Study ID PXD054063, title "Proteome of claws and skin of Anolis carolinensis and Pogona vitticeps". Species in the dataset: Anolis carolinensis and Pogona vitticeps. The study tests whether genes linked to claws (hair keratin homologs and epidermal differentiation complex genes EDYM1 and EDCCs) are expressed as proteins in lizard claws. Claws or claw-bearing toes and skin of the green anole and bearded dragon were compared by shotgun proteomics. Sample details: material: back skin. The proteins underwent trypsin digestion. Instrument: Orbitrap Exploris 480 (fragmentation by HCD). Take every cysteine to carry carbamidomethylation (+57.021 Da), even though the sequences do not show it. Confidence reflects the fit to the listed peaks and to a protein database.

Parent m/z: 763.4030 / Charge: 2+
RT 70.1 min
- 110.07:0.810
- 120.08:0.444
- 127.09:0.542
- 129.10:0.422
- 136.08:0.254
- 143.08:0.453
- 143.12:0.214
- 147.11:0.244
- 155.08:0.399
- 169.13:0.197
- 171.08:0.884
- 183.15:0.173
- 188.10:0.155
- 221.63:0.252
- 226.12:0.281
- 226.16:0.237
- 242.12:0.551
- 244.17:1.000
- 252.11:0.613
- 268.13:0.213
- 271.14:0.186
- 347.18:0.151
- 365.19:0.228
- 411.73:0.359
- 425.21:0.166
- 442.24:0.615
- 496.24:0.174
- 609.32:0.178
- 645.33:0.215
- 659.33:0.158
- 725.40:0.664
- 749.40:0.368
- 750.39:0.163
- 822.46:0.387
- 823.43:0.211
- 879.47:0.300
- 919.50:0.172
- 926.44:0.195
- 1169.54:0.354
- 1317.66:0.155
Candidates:
#1 HNIMISTEWGIPK [99%]
Modified residues: none; Error: +10.2 ppm; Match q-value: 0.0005; From protein: Methanethiol oxidase (LOC110081435, A0ABM5F4E6); Protein's organism: Pogona vitticeps; Stretches of unproven order: H1-N2, S6-E8, W9-G10
Fragment ions:
m/z 110.07: Imm-H
m/z 129.10: y1-H2O
m/z 147.11: y1
m/z 226.16: y2-H2O
m/z 244.17: y2
m/z 252.11: b2
m/z 347.18: b3-H2O
m/z 365.19: b3
m/z 496.24: b4
m/z 609.32: b5
m/z 926.44: b8
m/z 1169.54: b10